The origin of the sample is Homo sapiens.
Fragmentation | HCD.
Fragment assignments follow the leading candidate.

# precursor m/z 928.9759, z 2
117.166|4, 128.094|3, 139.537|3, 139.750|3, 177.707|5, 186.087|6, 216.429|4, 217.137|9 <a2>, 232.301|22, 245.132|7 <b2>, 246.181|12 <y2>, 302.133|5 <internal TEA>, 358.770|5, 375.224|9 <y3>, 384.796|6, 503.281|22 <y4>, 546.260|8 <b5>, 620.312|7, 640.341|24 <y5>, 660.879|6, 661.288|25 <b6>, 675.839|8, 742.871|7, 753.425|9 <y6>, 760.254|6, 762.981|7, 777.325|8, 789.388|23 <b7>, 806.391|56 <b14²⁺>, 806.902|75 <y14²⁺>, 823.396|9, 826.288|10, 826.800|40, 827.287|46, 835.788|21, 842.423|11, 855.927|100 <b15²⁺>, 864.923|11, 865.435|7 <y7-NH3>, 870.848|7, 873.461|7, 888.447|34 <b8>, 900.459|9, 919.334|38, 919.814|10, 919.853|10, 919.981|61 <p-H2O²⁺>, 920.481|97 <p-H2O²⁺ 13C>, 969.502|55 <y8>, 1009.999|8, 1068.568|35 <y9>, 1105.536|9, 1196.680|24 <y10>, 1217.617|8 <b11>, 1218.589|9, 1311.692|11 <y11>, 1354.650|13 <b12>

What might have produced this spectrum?
IMTEADKVSELHQEVK
Certainty: almost certain, 99%

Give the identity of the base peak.
It is b15²⁺ at m/z 855.927: the first 15 residues (IMTEADKVSELHQEV), charge 2+.

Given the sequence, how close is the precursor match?
Theoretical m/z = 928.9748, thus error = +1.2 ppm.

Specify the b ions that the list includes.
b2, b5, b6, b7, b8, b11, b12, b14 and b15.

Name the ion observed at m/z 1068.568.
m/z 1068.568 = y9; the last 9 residues (VSELHQEVK), charge 1+.